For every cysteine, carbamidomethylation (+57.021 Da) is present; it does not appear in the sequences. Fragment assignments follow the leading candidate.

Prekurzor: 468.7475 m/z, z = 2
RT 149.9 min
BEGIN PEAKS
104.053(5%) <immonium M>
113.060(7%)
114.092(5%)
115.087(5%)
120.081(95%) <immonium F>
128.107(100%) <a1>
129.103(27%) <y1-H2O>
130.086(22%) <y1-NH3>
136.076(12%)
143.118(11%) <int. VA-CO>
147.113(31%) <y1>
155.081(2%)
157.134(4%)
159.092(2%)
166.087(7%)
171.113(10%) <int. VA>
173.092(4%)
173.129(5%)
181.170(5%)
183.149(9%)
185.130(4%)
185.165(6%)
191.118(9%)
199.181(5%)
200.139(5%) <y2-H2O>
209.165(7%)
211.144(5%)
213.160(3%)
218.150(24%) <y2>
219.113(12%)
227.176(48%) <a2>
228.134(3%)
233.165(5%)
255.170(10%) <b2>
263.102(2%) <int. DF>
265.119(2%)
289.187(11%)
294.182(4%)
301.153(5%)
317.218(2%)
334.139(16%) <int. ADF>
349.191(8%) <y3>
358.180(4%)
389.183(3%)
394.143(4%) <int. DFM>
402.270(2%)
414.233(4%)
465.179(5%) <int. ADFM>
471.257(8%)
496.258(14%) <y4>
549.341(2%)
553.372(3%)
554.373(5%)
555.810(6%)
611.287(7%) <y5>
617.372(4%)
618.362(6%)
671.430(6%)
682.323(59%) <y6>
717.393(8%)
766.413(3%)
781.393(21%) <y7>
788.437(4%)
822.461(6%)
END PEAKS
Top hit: [+42.0106]-LVADFMAK, probability 99%
PTMs: acetylation on the N-terminus
Chemical formula: C43H69N9O12S
Calculated mass: 935.4786 Da
Precursor error: +1.9 ppm
Explained intensity: 70%
Bond coverage: 7 of 7
Measured neutral mass: 935.480 Da
Residues the ladder does not order: none

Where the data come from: Sample: Homo sapiens. The sample: method: Q Exactive, LC-MS/MS. Protease used: trypsin. Precursor fragmentation: HCD.